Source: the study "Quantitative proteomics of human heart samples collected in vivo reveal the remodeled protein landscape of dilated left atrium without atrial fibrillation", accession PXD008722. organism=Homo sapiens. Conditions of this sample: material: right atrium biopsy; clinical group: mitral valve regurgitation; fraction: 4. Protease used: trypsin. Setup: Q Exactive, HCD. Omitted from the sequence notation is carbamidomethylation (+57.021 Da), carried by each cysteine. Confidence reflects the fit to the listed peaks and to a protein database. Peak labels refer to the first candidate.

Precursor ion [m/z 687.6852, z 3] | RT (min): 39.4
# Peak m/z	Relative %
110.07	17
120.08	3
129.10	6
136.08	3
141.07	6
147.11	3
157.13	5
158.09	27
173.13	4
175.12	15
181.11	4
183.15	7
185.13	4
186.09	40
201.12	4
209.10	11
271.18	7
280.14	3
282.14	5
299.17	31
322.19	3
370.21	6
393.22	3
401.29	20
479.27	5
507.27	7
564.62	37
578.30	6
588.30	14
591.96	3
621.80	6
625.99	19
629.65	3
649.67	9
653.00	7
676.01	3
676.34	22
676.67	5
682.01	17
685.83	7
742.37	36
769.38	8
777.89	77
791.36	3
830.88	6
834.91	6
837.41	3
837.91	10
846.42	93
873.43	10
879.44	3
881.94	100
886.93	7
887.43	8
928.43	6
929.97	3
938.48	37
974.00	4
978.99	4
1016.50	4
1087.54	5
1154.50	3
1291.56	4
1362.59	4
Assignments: 175.12 is y1 +R; 401.29 is y3 +LL; 676.34 is y5 +CD; 791.36 is y6 +D; 928.43 is y7 +H; 621.80 is y10(2+) +SAR; 685.83 is y11(2+) +Q; 742.37 is y12(2+) +L; 777.89 is y13(2+) +A; 846.42 is y14(2+) +H; 881.94 is y15(2+) +A; 588.30 is y15(3+); 938.48 is y16(2+) +L; 625.99 is y16(3+); 974.00 is y17(2+) +A; 649.67 is y17(3+); 186.09 is b2 +NA; 299.17 is b3 +L; 370.21 is b4 +A; 507.27 is b5 +H; 578.30 is b6 +A; 830.88 is b15(2+); 769.38 is y13-NH3(2+); 837.41 is y14-H2O(2+); 837.91 is y14-NH3(2+); 873.43 is y15-NH3(2+); 929.97 is y16-NH3(2+); 282.14 is b3-NH3; 158.09 is a2; 271.18 is a3; 479.27 is a5; 682.01 is prec-NH3(3+); 157.13 is internal-AL-CO; 181.11 is internal-AH-CO; 185.13 is internal-AL; 209.10 is internal-AH; 280.14 is internal-AHA; 322.19 is internal-LAH; 393.22 is internal-ALAH; 110.07 is imm(H)
Candidates, best first:
#1 NALAHALQSARHDCDLLR (confident)
Theoretical neutral mass: 2060.0334 Da
Error: +0.2 ppm
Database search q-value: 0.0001
Measured neutral mass: 2060.034 Da
Residues whose order the peaks leave open: S9-R11, C14-D15